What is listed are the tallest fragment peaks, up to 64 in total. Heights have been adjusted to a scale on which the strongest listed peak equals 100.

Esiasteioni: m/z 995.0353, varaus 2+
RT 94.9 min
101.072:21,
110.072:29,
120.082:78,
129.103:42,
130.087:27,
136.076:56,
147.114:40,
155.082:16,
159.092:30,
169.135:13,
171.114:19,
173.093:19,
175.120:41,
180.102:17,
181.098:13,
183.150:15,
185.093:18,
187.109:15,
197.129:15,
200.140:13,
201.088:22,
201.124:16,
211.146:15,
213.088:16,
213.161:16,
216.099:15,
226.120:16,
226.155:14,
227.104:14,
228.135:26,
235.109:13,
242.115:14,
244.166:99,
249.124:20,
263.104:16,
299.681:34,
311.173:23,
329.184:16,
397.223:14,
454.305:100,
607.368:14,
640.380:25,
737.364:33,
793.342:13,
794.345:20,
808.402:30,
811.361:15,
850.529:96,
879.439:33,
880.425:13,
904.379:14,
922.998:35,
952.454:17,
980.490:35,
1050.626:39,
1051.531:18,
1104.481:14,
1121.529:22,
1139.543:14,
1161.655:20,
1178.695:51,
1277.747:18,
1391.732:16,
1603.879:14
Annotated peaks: y1 (147.114); y2 (244.166); y4 (454.305); y5 (640.380); y7 (850.529); y9 (1050.626); y10 (1178.695); y11 (1277.747); y14 (1603.879); y17^2 (922.998); b3 (242.115); b9 (811.361); b12 (1139.543); y1-H2O (129.103); y1-NH3 (130.087); y2-H2O (226.155); y10-NH3 (1161.655); b9-H2O (793.342); b9-NH3 (794.345); b12-H2O (1121.529); int. GP (155.082); int. LP-CO (183.150); int. PS (185.093); int. VQ-CO (200.140); int. SL (201.124); int. LP (211.146); int. PD (213.088); int. QS (216.099); int. VQ (228.135); int. QSL-H2O (311.173); int. QSL (329.184); int. PLW (397.223); immonium Q (101.072); immonium W (159.092)
ID: SGPSGPDNVQSLPLWPLPK
How sure: 99%
Alternatives: -
Calculated monoisotopic mass: 1988.0367 Da
Error: +9.7 ppm
Bond coverage: 11 of 18
Organism: Homo sapiens

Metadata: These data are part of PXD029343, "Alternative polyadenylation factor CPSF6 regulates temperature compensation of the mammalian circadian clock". The sample derives from Homo sapiens. Conditions of this sample: strain: U-2 OS; material: cells. Protease used: trypsin. Note that the data were acquired on Q Exactive HF with HCD fragmentation.